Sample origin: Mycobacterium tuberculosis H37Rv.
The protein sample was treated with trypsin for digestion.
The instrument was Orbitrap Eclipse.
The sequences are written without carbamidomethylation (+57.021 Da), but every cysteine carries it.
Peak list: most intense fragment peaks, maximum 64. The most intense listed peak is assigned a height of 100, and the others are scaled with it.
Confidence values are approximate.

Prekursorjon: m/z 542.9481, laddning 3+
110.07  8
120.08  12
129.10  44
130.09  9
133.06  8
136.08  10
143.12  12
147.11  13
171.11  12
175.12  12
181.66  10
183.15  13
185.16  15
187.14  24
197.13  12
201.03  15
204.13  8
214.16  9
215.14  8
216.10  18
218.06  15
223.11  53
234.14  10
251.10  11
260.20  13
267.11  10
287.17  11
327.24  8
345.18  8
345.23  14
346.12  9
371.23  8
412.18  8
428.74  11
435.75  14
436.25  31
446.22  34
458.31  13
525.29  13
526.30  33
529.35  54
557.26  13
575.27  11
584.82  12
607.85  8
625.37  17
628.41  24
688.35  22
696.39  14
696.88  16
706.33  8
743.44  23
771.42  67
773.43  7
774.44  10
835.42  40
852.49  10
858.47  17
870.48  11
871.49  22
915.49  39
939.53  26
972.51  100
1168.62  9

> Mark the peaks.
y1 +K 147.11, y2 +I 260.20, y4 +HE 526.30, y5 +V 625.37, y7 +NL 852.49, y8 +S 939.53, y10 +TQ 1168.62, y10²⁺ 584.82, b2 +GC 218.06, b3 +Q 346.12, y1-H2O 129.10, y1-NH3 130.09, y3-H2O 371.23, y9-H2O²⁺ 525.29, y12-H2O²⁺ 696.39, y12-NH3²⁺ 696.88, H immonium 110.07

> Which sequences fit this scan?
GCQLTQSNLVHEIK
Match confidence: 99%
Probable co-eluting peptide: LGGDDVALAVR (2+, m/z 543.30): b2 171.11, y1 175.12, y3 345.23, y4 458.31, y5 529.35, b6 557.26, y6 628.41, y7 743.44, y8 858.47, y9 915.49, y10 972.51